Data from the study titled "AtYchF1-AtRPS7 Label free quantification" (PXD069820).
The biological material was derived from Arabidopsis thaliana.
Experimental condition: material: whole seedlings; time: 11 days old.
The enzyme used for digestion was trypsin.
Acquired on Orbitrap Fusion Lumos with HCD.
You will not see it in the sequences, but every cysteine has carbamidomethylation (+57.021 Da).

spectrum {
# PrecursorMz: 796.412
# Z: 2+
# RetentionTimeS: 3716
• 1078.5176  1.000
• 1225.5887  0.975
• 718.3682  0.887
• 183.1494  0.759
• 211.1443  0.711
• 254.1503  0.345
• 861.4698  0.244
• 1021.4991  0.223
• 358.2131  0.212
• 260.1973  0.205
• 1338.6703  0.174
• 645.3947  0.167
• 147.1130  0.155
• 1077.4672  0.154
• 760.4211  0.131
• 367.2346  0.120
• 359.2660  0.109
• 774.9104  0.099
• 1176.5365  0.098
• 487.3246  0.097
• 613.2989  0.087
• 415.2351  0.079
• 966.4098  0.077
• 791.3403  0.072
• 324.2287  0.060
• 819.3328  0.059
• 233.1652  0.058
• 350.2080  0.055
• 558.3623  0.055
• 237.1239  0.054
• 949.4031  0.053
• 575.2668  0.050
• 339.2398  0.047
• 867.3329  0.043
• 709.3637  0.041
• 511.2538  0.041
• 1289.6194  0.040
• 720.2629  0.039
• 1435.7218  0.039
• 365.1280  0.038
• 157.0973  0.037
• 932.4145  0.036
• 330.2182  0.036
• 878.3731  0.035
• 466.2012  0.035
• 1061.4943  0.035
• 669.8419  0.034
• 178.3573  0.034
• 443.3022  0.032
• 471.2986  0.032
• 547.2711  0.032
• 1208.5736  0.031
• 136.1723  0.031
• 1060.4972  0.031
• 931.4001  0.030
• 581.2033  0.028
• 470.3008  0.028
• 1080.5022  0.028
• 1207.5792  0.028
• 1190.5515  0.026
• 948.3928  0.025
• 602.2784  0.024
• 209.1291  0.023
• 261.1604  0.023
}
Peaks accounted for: 147.11 y1 | 157.10 b1 | 183.15 internal-PL-CO | 211.14 internal-PL | 233.17 internal-LF-CO | 254.15 b2 | 260.20 y2 | 261.16 internal-LF | 339.24 a3 | 358.21 internal-PLF | 359.27 y3 | 365.13 internal-FGC | 367.23 b3 | 415.24 internal-PLFG | 470.30 y4-NH3 | 487.32 y4 | 511.25 y9^2 | 558.36 y5 | 575.27 internal-PLFGC | 613.30 y11^2 | 645.39 y6 | 669.84 y12^2 | 709.36 y13-H2O^2 | 718.37 y13^2 | 760.42 y7 | 861.47 y8 | 1021.50 y9 | 1061.49 y10-NH3 | 1078.52 y10 | 1207.58 y11-H2O | 1208.57 y11-NH3 | 1225.59 y11 | 1338.67 y12 | 1435.72 y13
What it could be:
#1 [Carbamyl]-LPLFGCTDSAQVLK - 70%
Precursor neutral mass: 1590.809 Da